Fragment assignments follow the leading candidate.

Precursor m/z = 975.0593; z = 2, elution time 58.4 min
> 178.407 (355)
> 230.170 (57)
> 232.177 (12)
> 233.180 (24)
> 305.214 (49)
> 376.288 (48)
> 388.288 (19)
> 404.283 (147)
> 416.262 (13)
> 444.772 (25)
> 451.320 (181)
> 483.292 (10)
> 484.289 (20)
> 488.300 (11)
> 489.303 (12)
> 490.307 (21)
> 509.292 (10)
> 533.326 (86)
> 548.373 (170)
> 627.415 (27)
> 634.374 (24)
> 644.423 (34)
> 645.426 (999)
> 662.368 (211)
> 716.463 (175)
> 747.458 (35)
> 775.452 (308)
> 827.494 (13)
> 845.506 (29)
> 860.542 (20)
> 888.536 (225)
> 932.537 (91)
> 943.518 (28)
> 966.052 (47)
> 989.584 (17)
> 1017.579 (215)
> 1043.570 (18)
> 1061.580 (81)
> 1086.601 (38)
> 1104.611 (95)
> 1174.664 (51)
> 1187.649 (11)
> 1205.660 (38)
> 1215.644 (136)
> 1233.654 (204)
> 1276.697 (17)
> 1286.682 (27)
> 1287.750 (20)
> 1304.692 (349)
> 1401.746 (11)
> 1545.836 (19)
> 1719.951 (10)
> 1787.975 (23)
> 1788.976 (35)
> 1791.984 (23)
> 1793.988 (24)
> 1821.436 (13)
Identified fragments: 451.32 -> y1 +K(+304.21) | 548.37 -> y2 +P | 645.43 -> y3 +P | 716.46 -> y4 +A | 845.51 -> y5 +E | 932.54 -> y6 +S | 1061.58 -> y7 +E | 1174.66 -> y8 +I | 1287.75 -> y9 +L | 1545.84 -> y11 +EE | 404.28 -> b1 +(+304.21)-V | 533.33 -> b2 +E | 662.37 -> b3 +E | 775.45 -> b4 +L | 888.54 -> b5 +I | 1017.58 -> b6 +E | 1104.61 -> b7 +S | 1233.65 -> b8 +E | 1304.69 -> b9 +A | 1401.75 -> b10 +P | 627.42 -> y3-H2O | 827.49 -> y5-H2O | 1043.57 -> y7-H2O | 1086.60 -> b7-H2O | 1215.64 -> b8-H2O | 1286.68 -> b9-H2O | 376.29 -> a1 | 634.37 -> a3 | 747.46 -> a4 | 860.54 -> a5 | 989.58 -> a6 | 1205.66 -> a8 | 1276.70 -> a9 | 966.05 -> parent-H2O²⁺ | 305.21 -> tag ion
Best candidate: (+304.21)-VEELIESEAPPK(+304.21)
Certainty: 99%
Modified residues: a TMTpro tag on the N-terminus and a TMTpro tag on K12
Formula: C75[13C]14H147N15[15N]4O28
Monoisotopic mass: 1948.1014 Da
Matched intensity: 84%
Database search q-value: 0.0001
Source protein: Protein ARK2N (ARK2N, Q96B23)
Location: 10-21
Taxon: Homo sapiens
Stretches of unproven order: none

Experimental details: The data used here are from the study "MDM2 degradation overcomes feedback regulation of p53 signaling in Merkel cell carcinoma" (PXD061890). Sampled organism(s): Homo sapiens. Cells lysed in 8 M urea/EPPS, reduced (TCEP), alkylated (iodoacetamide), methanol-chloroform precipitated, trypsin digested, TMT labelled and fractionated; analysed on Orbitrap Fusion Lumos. Digest: trypsin. Spectra were acquired by HCD fragmentation; the instrument was Orbitrap Fusion Lumos.